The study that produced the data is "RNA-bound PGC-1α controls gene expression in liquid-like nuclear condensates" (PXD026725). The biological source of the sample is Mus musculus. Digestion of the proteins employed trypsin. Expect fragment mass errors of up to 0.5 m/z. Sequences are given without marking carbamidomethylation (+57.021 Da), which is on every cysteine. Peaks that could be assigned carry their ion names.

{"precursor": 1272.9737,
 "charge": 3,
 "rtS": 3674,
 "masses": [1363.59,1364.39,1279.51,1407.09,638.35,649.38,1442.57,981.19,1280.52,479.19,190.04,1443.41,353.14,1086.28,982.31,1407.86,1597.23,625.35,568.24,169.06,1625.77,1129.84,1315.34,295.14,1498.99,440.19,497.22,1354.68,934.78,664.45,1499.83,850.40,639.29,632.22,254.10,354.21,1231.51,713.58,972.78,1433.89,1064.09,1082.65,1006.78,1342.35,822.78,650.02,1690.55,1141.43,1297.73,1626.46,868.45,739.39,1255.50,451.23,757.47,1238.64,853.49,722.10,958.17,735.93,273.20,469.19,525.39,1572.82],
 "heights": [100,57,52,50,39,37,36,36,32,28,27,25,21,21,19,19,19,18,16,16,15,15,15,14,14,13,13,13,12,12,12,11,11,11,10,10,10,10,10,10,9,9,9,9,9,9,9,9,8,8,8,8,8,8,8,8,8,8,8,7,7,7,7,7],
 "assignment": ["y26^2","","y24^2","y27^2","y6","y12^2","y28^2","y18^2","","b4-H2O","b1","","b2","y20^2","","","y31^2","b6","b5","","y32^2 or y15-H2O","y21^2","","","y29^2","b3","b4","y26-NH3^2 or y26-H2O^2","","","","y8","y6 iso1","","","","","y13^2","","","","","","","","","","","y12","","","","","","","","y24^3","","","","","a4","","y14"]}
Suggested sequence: (+42.01)-M(+15.99)YSGAGPVLASPAPTTSPIPGYAFKPPPRPDFGTTGR
Probability: 99%
Lower-ranked matches: none in contention
Calculated mass: 3815.8981 Da; Intensity explained: 59%; Cleavages seen: 19 of 36; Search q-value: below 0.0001; Taxon: Mus musculus; Order not fixed by the main ion series: P7-V8, P12-A13, P14-T16, P18-I19, P20-A23, P26-R29, P30-D31, F32-R37